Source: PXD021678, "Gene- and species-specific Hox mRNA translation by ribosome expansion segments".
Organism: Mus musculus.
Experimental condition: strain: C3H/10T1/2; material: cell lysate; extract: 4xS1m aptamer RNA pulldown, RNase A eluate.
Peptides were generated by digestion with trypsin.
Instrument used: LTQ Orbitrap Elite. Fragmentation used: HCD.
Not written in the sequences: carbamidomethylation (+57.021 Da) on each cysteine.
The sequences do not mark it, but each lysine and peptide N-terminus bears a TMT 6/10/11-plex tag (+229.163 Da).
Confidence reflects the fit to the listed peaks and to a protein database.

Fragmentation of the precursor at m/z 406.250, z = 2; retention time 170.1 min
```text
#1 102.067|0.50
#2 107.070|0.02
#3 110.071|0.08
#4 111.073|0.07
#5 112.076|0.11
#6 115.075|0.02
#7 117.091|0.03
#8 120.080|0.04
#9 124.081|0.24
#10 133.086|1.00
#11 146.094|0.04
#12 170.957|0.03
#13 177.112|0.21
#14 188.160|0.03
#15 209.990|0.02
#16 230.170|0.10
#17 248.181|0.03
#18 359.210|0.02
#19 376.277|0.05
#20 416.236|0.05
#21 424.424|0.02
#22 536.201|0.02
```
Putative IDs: unidentified
Observed mass: 810.485 Da